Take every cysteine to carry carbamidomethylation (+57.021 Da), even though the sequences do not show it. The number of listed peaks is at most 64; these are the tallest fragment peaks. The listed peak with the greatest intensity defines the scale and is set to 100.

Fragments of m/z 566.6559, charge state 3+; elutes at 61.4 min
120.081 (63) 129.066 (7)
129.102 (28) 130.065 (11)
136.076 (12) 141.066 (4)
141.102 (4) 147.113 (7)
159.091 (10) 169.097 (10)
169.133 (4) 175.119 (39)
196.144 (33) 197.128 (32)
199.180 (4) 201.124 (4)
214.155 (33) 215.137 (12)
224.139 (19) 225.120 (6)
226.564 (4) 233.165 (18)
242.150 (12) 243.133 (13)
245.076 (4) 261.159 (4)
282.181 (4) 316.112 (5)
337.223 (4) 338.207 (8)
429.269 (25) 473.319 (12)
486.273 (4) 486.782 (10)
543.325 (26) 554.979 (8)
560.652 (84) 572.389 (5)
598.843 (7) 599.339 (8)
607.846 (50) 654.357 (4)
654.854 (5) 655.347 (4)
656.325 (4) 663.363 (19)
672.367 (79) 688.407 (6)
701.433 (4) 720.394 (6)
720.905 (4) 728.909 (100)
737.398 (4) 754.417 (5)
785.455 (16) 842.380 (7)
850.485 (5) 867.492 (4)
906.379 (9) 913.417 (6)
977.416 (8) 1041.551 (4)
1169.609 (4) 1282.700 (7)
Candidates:
1) QLLEEIDREVGIKR (prob. 75%)
2) QLIEEIDREVGIKR (prob. 25%)
Neutral mass: 1696.946 Da
Assigned peaks (first sequence):
175.119 y1
473.319 y4
572.389 y5
701.433 y6
429.269 y7^2+
486.782 y8^2+
543.325 y9^2+
607.846 y10^2+
672.367 y11^2+
728.909 y12^2+
486.273 y12^3+
785.455 y13^2+
242.150 b2
598.843 y10-H2O^2+
599.339 y10-NH3^2+
663.363 y11-H2O^2+
720.394 y12-NH3^2+
224.139 b2-H2O
225.120 b2-NH3
337.223 b3-H2O
338.207 b3-NH3
214.155 a2
560.652 p-H2O^3+
215.137 int LE-CO
243.133 int LE

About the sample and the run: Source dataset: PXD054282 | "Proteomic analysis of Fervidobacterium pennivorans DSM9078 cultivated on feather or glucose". Organism: Fervidobacterium pennivorans DSM 9078. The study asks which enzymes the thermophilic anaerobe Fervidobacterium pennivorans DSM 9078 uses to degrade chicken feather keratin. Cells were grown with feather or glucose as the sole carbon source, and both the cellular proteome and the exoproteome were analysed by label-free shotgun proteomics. For digestion, trypsin was used. For these measurements the instrument was Orbitrap Exploris 480.